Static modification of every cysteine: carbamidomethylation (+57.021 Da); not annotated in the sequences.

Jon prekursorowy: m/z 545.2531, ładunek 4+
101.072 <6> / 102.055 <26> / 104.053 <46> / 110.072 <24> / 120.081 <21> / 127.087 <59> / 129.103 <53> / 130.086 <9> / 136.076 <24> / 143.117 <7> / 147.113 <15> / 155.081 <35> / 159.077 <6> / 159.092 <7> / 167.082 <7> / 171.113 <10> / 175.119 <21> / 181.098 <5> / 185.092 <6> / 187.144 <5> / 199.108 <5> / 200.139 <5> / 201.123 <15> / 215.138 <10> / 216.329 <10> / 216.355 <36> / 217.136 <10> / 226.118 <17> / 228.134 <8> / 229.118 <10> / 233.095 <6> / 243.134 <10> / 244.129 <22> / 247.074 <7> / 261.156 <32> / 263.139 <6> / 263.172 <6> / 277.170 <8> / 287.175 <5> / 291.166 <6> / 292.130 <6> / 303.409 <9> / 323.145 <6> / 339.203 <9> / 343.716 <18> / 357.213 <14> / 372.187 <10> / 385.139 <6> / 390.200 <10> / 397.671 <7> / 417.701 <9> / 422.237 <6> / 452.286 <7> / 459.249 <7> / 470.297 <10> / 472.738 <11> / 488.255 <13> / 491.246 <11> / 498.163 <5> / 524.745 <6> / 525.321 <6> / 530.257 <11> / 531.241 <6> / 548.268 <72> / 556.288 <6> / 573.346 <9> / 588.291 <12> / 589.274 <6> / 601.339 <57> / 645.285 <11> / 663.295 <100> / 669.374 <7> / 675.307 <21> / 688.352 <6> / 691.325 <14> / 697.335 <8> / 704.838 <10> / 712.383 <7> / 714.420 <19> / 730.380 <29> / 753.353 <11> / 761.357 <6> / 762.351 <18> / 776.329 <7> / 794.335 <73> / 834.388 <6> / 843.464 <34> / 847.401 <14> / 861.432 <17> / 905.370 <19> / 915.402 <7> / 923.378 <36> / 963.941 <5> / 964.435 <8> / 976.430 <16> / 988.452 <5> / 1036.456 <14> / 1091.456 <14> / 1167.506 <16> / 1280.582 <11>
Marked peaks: 175.119 -> y1 +R, 459.249 -> y3 +FH, 588.291 -> y4 +E, 847.401 -> y6 +CV, 976.430 -> y7 +E, 1091.456 -> y8 +D, 915.402 -> y15++, 963.941 -> y16++ +P, 675.307 -> y17+++ +P, 155.081 -> b2 +GP, 988.452 -> b10, 834.388 -> b9-NH3, 127.087 -> a2, 372.187 -> int(TNGV), 102.055 -> E immonium, 104.053 -> M immonium, 110.072 -> H immonium, 120.081 -> F immonium
Proposed peptide: GPPPTNGVMHVDECVEFHR
How sure: confident
Formula: C93H140N28O29S2
Precursor mass error: +2.3 ppm
Cleavages seen: 10 of 18
Observed mass: 2176.983 Da
Probable second peptide in the scan: NRPTSISWDGLDSGK, charge 3, m/z 544.94; its peaks: 147.113 -> y1, 291.166 -> y3, 556.288 -> b5, 691.325 -> y7, 964.435 -> y9

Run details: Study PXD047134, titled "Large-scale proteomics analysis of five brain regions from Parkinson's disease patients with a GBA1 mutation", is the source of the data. Biological source: Homo sapiens. The sample: material: brain tissue; clinical group: idiopathic Parkinson's disease. The protease used was trypsin. These are HCD spectra acquired on Q Exactive HF.